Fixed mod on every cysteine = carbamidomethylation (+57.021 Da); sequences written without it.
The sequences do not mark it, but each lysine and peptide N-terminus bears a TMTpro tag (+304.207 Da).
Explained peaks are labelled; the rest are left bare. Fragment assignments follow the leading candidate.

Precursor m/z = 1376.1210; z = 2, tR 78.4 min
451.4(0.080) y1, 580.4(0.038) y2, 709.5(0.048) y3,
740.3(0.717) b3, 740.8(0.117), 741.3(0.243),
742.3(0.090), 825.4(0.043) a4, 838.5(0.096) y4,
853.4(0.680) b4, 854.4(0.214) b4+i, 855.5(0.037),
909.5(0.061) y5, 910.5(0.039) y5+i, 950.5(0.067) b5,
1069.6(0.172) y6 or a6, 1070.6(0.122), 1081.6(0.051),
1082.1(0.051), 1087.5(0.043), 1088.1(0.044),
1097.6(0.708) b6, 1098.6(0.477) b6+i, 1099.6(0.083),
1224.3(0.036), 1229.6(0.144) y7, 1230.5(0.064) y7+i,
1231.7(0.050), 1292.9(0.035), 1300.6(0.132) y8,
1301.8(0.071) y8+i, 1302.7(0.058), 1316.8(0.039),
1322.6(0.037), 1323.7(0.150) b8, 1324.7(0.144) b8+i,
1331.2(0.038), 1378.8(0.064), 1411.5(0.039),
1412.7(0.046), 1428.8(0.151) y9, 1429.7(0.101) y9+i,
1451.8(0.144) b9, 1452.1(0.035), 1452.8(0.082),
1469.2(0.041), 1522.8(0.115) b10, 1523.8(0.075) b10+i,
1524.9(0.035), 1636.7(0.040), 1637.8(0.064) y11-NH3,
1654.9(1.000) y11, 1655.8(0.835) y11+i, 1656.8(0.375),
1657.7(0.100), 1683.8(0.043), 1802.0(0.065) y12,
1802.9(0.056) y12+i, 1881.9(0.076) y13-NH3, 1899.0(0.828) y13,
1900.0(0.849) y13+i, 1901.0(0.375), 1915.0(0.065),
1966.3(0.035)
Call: CCDLPFPEQACCAEEEK
Posterior probability: 0.99
Chemical formula: C102[13C]14H181N25[15N]4O39S4
Matched intensity: 77%
Backbone bonds with an ion: 12 of 16
Protein match: Extracellular matrix protein 1 (ECM1, A0A5K1UPK1)
Residues: 476-492

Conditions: This one is from Macaca mulatta. Digestion was done with trypsin. The instrument in this experiment was Orbitrap Fusion. Fragments were measured at unit resolution, so match them within 0.5 m/z.